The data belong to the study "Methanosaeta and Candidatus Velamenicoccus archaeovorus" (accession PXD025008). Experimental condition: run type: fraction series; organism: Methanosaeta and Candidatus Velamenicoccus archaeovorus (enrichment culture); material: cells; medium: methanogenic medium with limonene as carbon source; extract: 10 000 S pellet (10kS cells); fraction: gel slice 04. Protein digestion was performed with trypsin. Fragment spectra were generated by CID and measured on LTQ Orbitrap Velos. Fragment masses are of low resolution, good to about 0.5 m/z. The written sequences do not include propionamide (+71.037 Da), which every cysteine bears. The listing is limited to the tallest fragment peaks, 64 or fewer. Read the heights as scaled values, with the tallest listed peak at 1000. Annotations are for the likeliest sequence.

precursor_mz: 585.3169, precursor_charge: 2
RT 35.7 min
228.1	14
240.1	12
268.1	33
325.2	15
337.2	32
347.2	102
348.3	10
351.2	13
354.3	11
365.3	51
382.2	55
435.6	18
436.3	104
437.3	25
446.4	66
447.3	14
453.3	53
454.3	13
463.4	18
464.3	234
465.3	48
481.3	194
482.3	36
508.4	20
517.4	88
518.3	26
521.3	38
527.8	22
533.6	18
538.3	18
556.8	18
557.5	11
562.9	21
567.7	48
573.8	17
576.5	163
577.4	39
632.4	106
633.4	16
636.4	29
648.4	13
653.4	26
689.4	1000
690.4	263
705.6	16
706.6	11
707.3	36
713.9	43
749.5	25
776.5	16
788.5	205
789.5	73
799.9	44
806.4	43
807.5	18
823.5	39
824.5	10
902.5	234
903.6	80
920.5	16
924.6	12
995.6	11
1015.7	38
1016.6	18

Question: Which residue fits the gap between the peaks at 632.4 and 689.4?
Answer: The separation is 57.0, consistent with glycine (G) at residue mass 57.0.

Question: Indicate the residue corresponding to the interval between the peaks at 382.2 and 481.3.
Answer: The gap equals 99.1 and corresponds to valine (V), which has a residue mass of 99.1.

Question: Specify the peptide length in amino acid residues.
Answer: The peptide has 12 residues.

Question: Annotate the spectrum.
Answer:
y3 +TAR: 347.2
y4 +V: 446.4
y5 +A: 517.4
y6 +D: 632.4
y7 +G: 689.4
y8 +V: 788.5
y9 +N: 902.5
y10 +L: 1015.7
b3 +GPL: 268.1
b4 +N: 382.2
b5 +V: 481.3
b7 +GD: 653.4
b9 +AV: 823.5
b4-NH3: 365.3
b5-NH3: 464.3
b6-NH3: 521.3
b7-NH3: 636.4
b8-NH3: 707.3
b9-NH3: 806.4
a5: 453.3
parent-H2O^2: 576.5
y4 13C: 447.3
b5-NH3 13C: 465.3
b5 13C: 482.3
y5 13C: 518.3
y6 13C: 633.4
y7 13C: 690.4
y8 13C: 789.5
b9-NH3 13C: 807.5
b9 13C: 824.5
y9 13C: 903.6
y10 13C: 1016.6

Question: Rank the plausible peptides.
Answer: GPLNVGDAVTAR
Posterior probability: 99%

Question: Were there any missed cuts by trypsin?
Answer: None.